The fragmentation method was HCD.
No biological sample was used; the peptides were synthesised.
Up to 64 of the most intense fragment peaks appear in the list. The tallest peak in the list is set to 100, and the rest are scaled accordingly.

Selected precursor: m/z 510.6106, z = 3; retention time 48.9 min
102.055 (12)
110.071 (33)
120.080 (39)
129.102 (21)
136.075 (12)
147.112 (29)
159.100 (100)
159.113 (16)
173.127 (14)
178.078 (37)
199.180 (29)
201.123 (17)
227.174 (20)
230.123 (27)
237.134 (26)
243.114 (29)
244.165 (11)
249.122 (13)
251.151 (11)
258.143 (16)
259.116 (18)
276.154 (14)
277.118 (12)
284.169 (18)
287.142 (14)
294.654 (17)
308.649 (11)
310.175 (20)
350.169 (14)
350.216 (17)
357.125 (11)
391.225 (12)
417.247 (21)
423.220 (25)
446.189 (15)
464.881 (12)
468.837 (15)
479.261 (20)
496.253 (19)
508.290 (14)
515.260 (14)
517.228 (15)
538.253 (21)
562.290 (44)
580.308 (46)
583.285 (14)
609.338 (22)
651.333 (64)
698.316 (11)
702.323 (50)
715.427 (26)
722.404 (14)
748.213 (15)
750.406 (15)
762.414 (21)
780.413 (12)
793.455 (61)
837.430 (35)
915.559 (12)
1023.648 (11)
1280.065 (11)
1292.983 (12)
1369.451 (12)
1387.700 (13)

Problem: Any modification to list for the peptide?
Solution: Modifications to report: none.

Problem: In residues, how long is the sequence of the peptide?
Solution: Number of residues: 13.

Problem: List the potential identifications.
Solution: HVLETLSVLDFEK (confident, 99%)

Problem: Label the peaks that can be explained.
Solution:
102.055  immonium E
110.071  immonium H
120.080  immonium F
129.102  y1-H2O+
147.112  y1+
237.134  b2+
258.143  y2-H2O+
276.154  y2+
350.216  b3+
423.220  y3+
479.261  b4+
538.253  y4+
562.290  b5-H2O+
580.308  b5+
651.333  y5+
750.406  y6+
762.414  b7-H2O+
780.413  b7+
837.430  y7+

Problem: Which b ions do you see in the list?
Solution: b2, b3, b4, b5 and b7.

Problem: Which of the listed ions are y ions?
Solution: y1, y2, y3, y4, y5, y6 and y7.

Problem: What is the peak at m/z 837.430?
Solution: m/z: 837.430 | Ion: y7+ | Description: the last 7 residues (SVLDFEK), charge 1+